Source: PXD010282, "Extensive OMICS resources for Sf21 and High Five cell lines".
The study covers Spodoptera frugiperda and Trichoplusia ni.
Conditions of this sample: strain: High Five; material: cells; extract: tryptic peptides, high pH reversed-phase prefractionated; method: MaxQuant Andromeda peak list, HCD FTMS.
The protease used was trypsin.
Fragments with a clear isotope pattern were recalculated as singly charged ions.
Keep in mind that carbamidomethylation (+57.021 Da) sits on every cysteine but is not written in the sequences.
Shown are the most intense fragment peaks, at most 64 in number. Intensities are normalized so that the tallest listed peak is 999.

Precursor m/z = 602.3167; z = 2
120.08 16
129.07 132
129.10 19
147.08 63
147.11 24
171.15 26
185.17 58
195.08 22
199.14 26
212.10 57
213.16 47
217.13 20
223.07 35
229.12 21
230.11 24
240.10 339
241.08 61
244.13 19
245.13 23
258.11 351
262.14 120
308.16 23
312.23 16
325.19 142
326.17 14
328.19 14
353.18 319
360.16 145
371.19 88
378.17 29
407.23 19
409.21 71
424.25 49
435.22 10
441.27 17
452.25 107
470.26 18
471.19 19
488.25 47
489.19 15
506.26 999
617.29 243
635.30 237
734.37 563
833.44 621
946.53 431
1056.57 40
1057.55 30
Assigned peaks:
immonium F 120.08
y1-H2O 129.10
y1 147.11
VV-CO internal 171.15
IV-CO internal 185.17
VV internal 199.14
IV internal 213.16
PF-CO internal 217.13
VE internal 229.12
a2 230.11
b2-H2O 240.10
b2-NH3 241.08
y2-H2O 244.13
PF internal 245.13
b2 258.11
y2 262.14
IVV internal 312.23
VVE internal 328.19
b3-H2O 353.18
PFD internal 360.16
b3 371.19
y3 409.21
IVVE internal 441.27
b4-H2O 452.25
b4 470.26
y4-H2O 488.25
y4 506.26
y5-H2O 617.29
y5 635.30
y6 734.37
y7 833.44
y8 946.53
y9-H2O 1056.57
y9-NH3 1057.55
Call: EQIVVEPFDK (near certain, 99%)
PTMs: none | Monoisotopic mass: 1202.6183 Da | Mass error: +0.5 ppm | Share of listed intensity explained: 89% | Observed mass: 1202.619 Da | Order not shown by the fragments: E1-Q2